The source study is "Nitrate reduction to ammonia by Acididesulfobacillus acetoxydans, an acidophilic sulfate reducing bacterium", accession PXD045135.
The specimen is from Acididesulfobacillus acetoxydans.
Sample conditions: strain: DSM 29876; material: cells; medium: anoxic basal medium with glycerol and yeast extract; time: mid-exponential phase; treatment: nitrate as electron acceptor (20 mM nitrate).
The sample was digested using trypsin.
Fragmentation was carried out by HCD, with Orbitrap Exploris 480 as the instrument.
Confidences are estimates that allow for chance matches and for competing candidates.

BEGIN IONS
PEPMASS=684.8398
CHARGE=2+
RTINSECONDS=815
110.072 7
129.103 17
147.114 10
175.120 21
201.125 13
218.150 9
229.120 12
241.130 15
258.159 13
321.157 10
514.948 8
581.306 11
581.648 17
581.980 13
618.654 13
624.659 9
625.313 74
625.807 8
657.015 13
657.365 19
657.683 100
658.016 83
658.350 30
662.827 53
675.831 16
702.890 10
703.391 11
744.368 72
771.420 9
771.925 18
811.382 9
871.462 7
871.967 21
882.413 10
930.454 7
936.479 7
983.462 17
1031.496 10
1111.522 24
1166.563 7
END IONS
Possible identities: {"TRQTAADWTYR": "99%"}
Calculated monoisotopic mass: 1367.6582 Da
Mass error: +5.0 ppm
Matched intensity: 37%
Protein: Cytochrome-c3 hydrogenase, gamma subunit (DEACI_4026, A0A8S0VYM7)
Protein's organism: Acididesulfobacillus acetoxydans
Observed mass: 1367.665 Da
Peak annotations: 175.120 is y1, 241.130 is b2-NH3, 258.159 is b2, 321.157 is y2-NH3, 625.313 is y4, 625.807 is y10-NH3(2+), 675.831 is p-H2O(2+), 744.368 is b7, 811.382 is y6, 882.413 is y7, 930.454 is b8, 983.462 is y8, 1031.496 is b9, 1111.522 is y9